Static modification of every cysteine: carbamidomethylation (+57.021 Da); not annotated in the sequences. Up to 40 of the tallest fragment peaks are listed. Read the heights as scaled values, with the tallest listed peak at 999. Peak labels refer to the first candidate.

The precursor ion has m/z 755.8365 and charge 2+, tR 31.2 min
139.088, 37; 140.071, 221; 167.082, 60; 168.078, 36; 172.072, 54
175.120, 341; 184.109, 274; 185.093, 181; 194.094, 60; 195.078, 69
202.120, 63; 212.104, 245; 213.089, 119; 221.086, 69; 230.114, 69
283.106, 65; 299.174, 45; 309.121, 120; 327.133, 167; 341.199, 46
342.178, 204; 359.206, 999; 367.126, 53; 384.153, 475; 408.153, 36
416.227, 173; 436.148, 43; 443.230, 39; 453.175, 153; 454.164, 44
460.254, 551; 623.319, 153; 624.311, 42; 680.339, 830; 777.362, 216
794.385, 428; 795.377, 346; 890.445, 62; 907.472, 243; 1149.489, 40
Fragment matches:
internal-PS-H2O	167.082
b1	172.072
y1	175.120
internal-PS	185.093
y3-H2O	341.199
y3-NH3	342.178
y3	359.206
y4-NH3	443.230
y4	460.254
y5	623.319
y6	680.339
y7-NH3	777.362
y7	794.385
y8-NH3	890.445
y8	907.472
Sequence: [+43.0058]-QTNGCLNGYTPSR
Probability: 90%
Theoretical neutral mass: 1509.6630 Da; Explained intensity: 59%; Bonds covered: 8 of 12; Protein match: Uridine-cytidine kinase 2 (UCK2, Q9BZX2); Position in protein: 237-249; Protein's organism: Homo sapiens; Precursor neutral mass: 1509.658 Da

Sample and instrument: Sample source (organism): Homo sapiens. Proteolysis: trypsin. The method of fragmentation was HCD.